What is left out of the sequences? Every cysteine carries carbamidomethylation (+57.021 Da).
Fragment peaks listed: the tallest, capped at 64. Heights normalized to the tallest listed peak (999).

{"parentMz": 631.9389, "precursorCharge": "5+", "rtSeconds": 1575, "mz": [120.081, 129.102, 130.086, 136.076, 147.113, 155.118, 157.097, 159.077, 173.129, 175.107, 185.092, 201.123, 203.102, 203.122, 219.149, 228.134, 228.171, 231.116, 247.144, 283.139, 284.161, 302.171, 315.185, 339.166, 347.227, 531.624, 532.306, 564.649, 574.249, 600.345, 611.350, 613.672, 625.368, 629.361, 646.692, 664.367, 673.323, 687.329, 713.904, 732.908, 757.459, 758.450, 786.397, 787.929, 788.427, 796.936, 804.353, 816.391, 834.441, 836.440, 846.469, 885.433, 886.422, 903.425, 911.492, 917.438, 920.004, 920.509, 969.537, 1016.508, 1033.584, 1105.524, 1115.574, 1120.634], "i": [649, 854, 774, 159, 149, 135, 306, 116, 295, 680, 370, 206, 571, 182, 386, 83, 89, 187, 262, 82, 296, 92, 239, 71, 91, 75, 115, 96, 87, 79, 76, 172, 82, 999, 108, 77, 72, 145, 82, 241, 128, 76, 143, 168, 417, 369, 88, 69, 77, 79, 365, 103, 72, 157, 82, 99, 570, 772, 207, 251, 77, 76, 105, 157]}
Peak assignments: immonium F at 120.081, y1-H2O at 129.102, y1-NH3 at 130.086, immonium Y at 136.076, y1 at 147.113, internal TV-CO at 173.129, a2 at 175.107, b2-H2O at 185.092, internal TV at 201.123, b2 at 203.102, internal VM-CO at 203.122, internal VF-CO at 219.149, internal VQ at 228.134, y2-H2O at 228.171, internal VM at 231.116, internal VF at 247.144, internal PGQ at 283.139, b3-H2O at 284.161, b3 at 302.171, y6++ at 315.185, y3 at 347.227, y14+++ at 531.624, y5 at 532.306, y15+++ at 564.649, y6-H2O at 611.350, y16+++ at 613.672, y6 at 629.361, y17+++ at 646.692, y13++ at 732.908, y7 at 757.459, y14-H2O++ at 787.929, y14-NH3++ at 788.427, y14++ at 796.936, y15++ at 846.469, y16-NH3++ at 911.492, y16++ at 920.004, y16++ isotope at 920.509, y17++ at 969.537, b10 at 1105.524, y10 at 1120.634
Top candidate: TTVMVKNEDSLVFVQTDKSIYKPGQTVK
Conf.: 99%
Chemical formula: C140H231N35O45S; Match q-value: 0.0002; Protein match: Alpha-2-macroglobulin (A2M, P01023); Position in protein: 118-145; Organism: Homo sapiens; Observed mass: 3154.658 Da

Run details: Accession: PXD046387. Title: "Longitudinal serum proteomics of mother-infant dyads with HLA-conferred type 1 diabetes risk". The material is from Homo sapiens. The peptides result from digestion with trypsin. Acquisition: HCD on Q Exactive HF.